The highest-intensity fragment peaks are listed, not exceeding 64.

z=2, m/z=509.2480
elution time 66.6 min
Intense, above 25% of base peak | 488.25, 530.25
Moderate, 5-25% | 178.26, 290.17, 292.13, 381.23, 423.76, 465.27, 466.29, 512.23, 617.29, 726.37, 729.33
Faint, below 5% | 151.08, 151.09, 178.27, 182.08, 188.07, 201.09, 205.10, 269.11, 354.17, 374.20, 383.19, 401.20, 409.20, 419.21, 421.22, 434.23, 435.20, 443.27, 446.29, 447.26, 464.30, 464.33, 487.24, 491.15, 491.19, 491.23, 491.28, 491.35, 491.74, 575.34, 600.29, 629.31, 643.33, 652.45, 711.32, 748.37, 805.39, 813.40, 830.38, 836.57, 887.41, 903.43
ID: AESLEPVSW
Estimated confidence: 99%
Competing matches: none
Formula: C46H68N10O16 | Calculated mass: 1016.4815 Da | Mass error: -0.0 ppm | Explained intensity: 59% | Backbone bonds with an ion: 5 of 8 | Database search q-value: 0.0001 | Species: Homo sapiens | Neutral mass: 1016.481 Da | Order taken from the database: A1-E2, S3-L4, P6-V7
Marked peaks: 488.25 is y4, 530.25 is b5, 726.37 is b7, 292.13 is y2, 512.23 is b5-H2O, 617.29 is y5, 813.40 is b8, 401.20 is b4, 383.19 is b4-H2O, 205.10 is y1, 201.09 is b2

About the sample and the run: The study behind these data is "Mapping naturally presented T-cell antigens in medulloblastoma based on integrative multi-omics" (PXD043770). Sample organism: Homo sapiens. Digestion protocol: none (no protease). Fragmentation: CID; instrument: Orbitrap Fusion Lumos.